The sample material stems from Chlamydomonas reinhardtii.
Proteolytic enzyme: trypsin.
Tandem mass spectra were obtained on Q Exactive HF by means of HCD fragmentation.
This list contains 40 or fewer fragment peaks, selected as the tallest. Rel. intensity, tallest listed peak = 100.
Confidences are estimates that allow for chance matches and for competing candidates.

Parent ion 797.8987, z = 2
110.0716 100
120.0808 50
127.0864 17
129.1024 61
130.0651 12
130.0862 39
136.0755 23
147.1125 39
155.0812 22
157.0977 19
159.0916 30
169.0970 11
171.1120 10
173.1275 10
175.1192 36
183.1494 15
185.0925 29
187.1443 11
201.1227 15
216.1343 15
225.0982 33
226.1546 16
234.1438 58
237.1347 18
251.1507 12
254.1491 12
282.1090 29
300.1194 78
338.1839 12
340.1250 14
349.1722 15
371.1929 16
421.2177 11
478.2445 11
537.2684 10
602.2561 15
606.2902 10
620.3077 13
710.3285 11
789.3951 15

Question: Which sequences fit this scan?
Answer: PSDVGPVHSLAWDSK
Estimated confidence: firm, 99%

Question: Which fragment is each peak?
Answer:
  147.1125 y1
  234.1438 y2
  349.1722 y3
  606.2902 y5
  185.0925 b2
  300.1194 b3
  789.3951 b8
  129.1024 y1-H2O
  130.0862 y1-NH3
  216.1343 y2-H2O
  282.1090 b3-H2O
  157.0977 a2
  127.0864 GP-CO internal
  155.0812 GP internal
  173.1275 SL-CO internal
  201.1227 SL internal
  225.0982 HS internal
  237.1347 VH internal
  254.1491 VGP internal
  338.1839 HSL internal
  421.2177 PVHS internal
  110.0716 immonium H
  159.0916 immonium W